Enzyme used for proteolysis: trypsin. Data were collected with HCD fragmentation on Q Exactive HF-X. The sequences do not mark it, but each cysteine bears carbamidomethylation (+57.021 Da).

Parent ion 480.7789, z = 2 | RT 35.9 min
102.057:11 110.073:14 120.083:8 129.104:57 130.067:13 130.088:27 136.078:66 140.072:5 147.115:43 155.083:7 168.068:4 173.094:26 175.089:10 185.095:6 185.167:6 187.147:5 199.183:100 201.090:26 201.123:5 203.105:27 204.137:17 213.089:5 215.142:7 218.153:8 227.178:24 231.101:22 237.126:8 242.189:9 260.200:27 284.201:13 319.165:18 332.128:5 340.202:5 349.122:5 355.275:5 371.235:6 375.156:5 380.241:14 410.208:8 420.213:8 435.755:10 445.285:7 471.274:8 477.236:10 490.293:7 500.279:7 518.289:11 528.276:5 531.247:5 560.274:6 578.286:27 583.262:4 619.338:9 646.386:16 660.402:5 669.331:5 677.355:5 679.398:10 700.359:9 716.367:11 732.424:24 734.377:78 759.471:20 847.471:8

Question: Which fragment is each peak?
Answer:
m/z 147.115: y1+ +K
m/z 204.137: y2+ +G
m/z 319.165: y3+ +N[Deamidated]
m/z 420.213: y4+ +T
m/z 477.236: y5+ +G
m/z 578.286: y6+ +T
m/z 677.355: y7+ +V
m/z 734.377: y8+ +G
m/z 847.471: y9+ +I
m/z 227.178: b2+ +LI
m/z 284.201: b3+ +G
m/z 129.104: y1-H2O+
m/z 130.088: y1-NH3+
m/z 560.274: y6-H2O+
m/z 716.367: y8-H2O+
m/z 199.183: a2+
m/z 371.235: int. IGVT
m/z 375.156: int. TGTN[Deamidated]

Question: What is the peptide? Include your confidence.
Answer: LIGVTGTN[Deamidated]GK
Confidence: 0.90
Alternative assignments: IIGVTGTN[Deamidated]GK 0.05

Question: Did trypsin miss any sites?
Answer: Count: 0.

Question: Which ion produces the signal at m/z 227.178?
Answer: What appears at m/z 227.178 is b2+, namely the first 2 residues (LI), charge 1+.